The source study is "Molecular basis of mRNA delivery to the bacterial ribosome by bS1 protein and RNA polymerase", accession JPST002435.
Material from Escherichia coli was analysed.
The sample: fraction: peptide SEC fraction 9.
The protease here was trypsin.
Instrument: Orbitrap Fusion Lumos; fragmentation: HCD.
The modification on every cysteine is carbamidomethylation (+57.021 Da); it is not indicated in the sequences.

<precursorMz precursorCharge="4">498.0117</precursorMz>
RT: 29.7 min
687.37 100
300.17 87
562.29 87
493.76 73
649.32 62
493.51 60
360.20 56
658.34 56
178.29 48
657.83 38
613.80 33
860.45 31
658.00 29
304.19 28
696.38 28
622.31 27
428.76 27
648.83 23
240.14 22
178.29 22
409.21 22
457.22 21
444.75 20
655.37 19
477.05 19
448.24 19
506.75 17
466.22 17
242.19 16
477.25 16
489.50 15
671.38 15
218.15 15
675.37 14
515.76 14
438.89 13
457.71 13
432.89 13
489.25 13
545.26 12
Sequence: QVTQHAEHVVNALNTEAK
Est. probability: 90%
Mods: none
Matched intensity: 51%
Cleavages seen: 8 of 17
Protein: L-arabinose isomerase (araA, P08202)
Residues: 26-43
Neutral mass: 1988.018 Da
Order taken from the database: Q1-H8, T15-E16, A17-K18
Peak assignments: y5 (562.29), precursor-NH3++++ (493.76), b12-NH3++ (649.32), precursor-H2O++++ (493.51), y6-NH3 (658.34), b12++ (657.83), b11-NH3++ (613.80), y8 (860.45), b11++ (622.31), b12-H2O++ (648.83), b8-H2O++ (457.22), y4 (448.24), b9-H2O++ (506.75), b8++ (466.22), y2 (218.15), y6 (675.37), b9++ (515.76), b12+++ (438.89), b8-NH3++ (457.71), y5-NH3 (545.26)